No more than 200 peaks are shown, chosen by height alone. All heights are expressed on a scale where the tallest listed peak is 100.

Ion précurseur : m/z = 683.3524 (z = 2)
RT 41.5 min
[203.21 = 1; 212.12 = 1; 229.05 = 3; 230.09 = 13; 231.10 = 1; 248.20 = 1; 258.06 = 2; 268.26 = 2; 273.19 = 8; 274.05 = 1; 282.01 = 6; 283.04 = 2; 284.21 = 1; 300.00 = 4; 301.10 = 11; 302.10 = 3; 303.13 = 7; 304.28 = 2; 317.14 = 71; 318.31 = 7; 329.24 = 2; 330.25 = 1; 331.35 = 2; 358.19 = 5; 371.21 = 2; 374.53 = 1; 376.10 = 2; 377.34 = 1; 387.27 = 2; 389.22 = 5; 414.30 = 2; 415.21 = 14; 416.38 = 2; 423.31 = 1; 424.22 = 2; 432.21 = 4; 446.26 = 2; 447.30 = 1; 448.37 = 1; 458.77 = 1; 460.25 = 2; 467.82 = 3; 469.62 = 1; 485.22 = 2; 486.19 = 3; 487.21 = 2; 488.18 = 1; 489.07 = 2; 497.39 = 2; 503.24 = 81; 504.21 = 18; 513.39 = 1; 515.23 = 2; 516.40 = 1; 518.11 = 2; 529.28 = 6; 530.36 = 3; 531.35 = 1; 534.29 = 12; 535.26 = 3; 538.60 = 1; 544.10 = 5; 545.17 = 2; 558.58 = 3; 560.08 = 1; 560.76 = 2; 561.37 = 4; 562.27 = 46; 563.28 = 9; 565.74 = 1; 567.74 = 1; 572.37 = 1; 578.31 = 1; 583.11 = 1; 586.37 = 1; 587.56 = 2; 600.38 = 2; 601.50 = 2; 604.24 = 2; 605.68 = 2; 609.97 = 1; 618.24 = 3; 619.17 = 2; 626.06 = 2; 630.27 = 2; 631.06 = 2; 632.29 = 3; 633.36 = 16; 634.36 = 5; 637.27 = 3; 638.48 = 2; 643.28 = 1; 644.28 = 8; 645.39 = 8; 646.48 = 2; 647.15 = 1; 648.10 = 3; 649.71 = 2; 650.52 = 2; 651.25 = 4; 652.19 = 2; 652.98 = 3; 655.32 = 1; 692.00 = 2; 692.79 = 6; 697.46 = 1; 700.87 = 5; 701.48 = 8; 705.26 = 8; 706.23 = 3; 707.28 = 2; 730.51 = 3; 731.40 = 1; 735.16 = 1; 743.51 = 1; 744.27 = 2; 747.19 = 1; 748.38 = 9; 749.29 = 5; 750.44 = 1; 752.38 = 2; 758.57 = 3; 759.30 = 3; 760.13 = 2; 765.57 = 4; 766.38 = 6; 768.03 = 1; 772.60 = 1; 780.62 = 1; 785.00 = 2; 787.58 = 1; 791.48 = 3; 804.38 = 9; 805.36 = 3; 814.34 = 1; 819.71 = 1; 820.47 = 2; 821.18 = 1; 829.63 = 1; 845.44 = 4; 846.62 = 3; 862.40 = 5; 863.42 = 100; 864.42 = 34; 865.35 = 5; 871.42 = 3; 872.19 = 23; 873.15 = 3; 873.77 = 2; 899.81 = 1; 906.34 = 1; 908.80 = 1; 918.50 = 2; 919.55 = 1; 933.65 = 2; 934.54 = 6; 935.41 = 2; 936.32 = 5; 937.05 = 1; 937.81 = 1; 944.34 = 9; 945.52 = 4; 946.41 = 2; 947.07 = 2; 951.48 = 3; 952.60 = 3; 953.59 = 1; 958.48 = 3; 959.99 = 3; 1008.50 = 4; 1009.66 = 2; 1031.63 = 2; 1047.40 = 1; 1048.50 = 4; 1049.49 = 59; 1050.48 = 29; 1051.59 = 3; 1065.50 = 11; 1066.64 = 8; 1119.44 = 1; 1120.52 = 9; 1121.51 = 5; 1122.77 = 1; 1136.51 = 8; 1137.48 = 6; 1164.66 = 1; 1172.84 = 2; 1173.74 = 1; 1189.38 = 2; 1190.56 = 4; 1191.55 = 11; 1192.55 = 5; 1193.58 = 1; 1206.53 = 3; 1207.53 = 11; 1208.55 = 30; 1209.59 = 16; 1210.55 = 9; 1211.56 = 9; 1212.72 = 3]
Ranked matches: {"(tmt)-AGGFVSDADAAR": "99%"}
PTMs: a TMT 6/10/11-plex tag on the N-terminus
Chemical formula: C55[13C]4H93N16[15N]O20
Matched intensity: 57%
Bonds covered: 11 of 11
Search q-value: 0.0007
Protein: PPM-type phosphatase domain-containing protein (PECAL_6P09210, A0A8J2T2F0)
Neutral mass: 1364.690 Da
Peak labels: a1 at 273.19, b1 at 301.10, y3 at 317.14, b2 at 358.19, b3 at 415.21, b3 iso1 at 416.38, y4 at 432.21, y5-NH3 at 486.19, y5 at 503.24, y5 iso1 at 504.21, a4 at 534.29, b4 at 562.27, b4 iso1 at 563.28, y6 at 618.24, a5 at 633.36, y7 at 705.26, y7 iso1 at 706.23, b6 at 748.38, b6 iso1 at 749.29, y8 at 804.38, y8 iso1 at 805.36, b7-H2O at 845.44, b7 at 863.42, b7 iso1 at 864.42, b8 at 934.54, b8 iso1 at 935.41, y9 at 951.48, y10 at 1008.50, y10 iso1 at 1009.66, b9 at 1049.49, b9 iso1 at 1050.48, y11 at 1065.50, y11 iso1 at 1066.64, b10 at 1120.52, b10 iso1 at 1121.51, b11 at 1191.55, b11 iso1 at 1192.55

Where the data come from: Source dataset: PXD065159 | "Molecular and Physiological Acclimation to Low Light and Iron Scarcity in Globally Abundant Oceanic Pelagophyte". Taxon: Pelagomonas calceolata. Sample details: strain: CCMP1756; material: cells; medium: Aquil synthetic seawater; mixed conditions: iron replete, deplete and resupply at high and low light, day and night, plus pooled reference; fraction: 3. Proteins were proteolysed with trypsin. The instrument was LTQ Orbitrap Velos, and the fragmentation method was CID. Expect fragment mass errors of up to 0.5 m/z.